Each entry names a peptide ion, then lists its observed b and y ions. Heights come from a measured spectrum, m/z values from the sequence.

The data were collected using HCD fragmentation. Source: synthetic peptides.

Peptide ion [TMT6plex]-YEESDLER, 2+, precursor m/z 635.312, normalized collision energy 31
175.1190;550 <y1>
304.1616;20 <y2>
393.2336;100 <b1>
417.2456;860 <y3>
522.2761;130 <b2>
619.3046;170 <y5>
651.3187;190 <b3>
738.3508;50 <b4>
748.3472;100 <y6>
853.3777;1000 <b5>
877.3898;120 <y7>
966.4617;220 <b6>
1095.5044;340 <b7>

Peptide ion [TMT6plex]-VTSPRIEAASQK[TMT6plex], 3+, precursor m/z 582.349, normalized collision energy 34
252.6708;23 <y2^2>
296.1868;34 <y3^2>
329.2386;580 <b1>
376.2757;773 <y1>
385.7397;500 <b5^2>
430.2863;398 <b2>
504.3343;341 <y2>
506.8031;386 <b7^2>
517.3184;1000 <b3>
542.3217;91 <b8^2>
577.8402;102 <b9^2>
591.3663;784 <y3>
614.3711;45 <b4>
614.8642;182 <y9^2>
621.3562;102 <b10^2>
658.3802;114 <y10^2>
662.4034;602 <y4>
685.3855;193 <b11^2>
708.9041;500 <y11^2>
733.4406;693 <y5>
770.4722;34 <b5>
862.4832;432 <y6>
975.5672;273 <y7>
1012.5989;68 <b7>
1083.6360;45 <b8>
1154.6731;57 <b9>
1241.7051;80 <b10>
1369.7637;45 <b11>

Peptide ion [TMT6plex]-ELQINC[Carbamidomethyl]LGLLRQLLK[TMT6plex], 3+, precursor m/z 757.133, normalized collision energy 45
359.2128;940 <b1>
376.2757;570 <y1>
472.2969;540 <b2>
489.3598;300 <y2>
500.3474;30 <y6^2>
585.4002;50 <y8^2>
600.3555;1000 <b3>
602.4438;200 <y3>
641.9423;40 <y9^2>
713.4395;440 <b4>
721.9576;30 <y10^2>
730.5024;180 <y4>
770.4476;40 <b11^2>
778.9790;40 <y11^2>
827.4824;370 <b5>
834.4769;30 <b12^2>
835.5211;70 <y12^2>
886.6036;30 <y5>
891.0189;30 <b13^2>
899.5504;30 <y13^2>
947.5609;40 <b14^2>
956.0924;40 <y14^2>
987.5131;180 <b6>
999.6876;40 <y6>
1100.5972;60 <b7>
1157.6187;210 <b8>
1169.7931;100 <y8>
1270.7026;70 <b9>
1282.8772;40 <y9>
1383.7867;50 <b10>
1556.9508;70 <y11>

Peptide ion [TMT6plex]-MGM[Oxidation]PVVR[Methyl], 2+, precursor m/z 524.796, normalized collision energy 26
189.1346;1000 <y1>
288.2030;70 <y2>
361.2107;160 <b1>
418.2321;60 <b2>
484.3242;130 <y4>
565.2676;240 <b3>
688.3810;140 <y6>
761.3887;200 <b5>
860.4572;420 <b6>

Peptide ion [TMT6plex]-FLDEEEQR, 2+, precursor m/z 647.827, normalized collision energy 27
175.1190;30 <y1>
303.1775;110 <y2>
432.2201;930 <y3>
490.3227;50 <b2>
561.2627;30 <y4>
605.3496;90 <b3>
690.3053;80 <y5>
734.3922;40 <b4>
805.3323;30 <y6>
863.4348;1000 <b5>
918.4163;30 <y7>
992.4774;110 <b6>
1120.5360;40 <b7>

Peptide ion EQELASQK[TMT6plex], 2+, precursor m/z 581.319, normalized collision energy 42
258.1085;365 <b2>
376.2757;753 <y1>
387.1510;188 <b3>
504.3343;388 <y2>
591.3663;1000 <y3>
662.4034;847 <y4>
775.4875;235 <y5>
904.5301;141 <y6>

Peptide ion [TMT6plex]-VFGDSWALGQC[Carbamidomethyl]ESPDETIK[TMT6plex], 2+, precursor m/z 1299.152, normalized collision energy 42
329.2386;780 <b1>
376.2757;900 <y1>
476.3070;270 <b2>
489.3598;260 <y2>
533.3285;120 <b3>
590.4075;220 <y3>
648.3555;1000 <b4>
719.4501;240 <y4>
735.3875;400 <b5>
834.4770;30 <y5>
921.4668;260 <b6>
931.5298;170 <y6>
992.5039;270 <b7>
1018.5618;60 <y7>
1105.5880;70 <b8>
1147.6044;10 <y8>
1162.6094;30 <b9>
1307.6350;10 <y9>
1492.7151;10 <y11>

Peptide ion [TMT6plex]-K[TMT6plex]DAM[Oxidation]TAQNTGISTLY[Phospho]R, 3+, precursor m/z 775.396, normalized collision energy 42
175.1190;370 <y1>
294.2177;40 <b1^2>
351.7312;1000 <b2^2>
387.2497;300 <b3^2>
418.1486;90 <y2>
460.7674;120 <b4^2>
511.2913;110 <b5^2>
531.2327;80 <y3>
546.8098;80 <b6^2>
610.8391;60 <b7^2>
632.2803;110 <y4>
667.8606;40 <b8^2>
702.4550;120 <b2>
718.3844;10 <b9^2>
719.3124;270 <y5>
746.8951;30 <b10^2>
773.4922;60 <b3>
832.3964;70 <y6>
889.4179;190 <y7>
990.4656;90 <y8>
1104.5085;60 <y9>
1303.6042;60 <y11>
1404.6519;20 <y12>

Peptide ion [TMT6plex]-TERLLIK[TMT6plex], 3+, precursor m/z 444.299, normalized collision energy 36
245.1835;10 <y2^2>
308.6844;380 <b3^2>
331.2179;100 <b1>
365.2265;60 <b4^2>
376.2757;1000 <y1>
421.7685;130 <b5^2>
436.3181;140 <y5^2>
460.2605;210 <b2>
478.3105;90 <b6^2>
489.3598;760 <y2>
500.8394;50 <y6^2>
602.4438;280 <y3>
715.5280;190 <y4>
842.5297;30 <b5>
955.6138;80 <b6>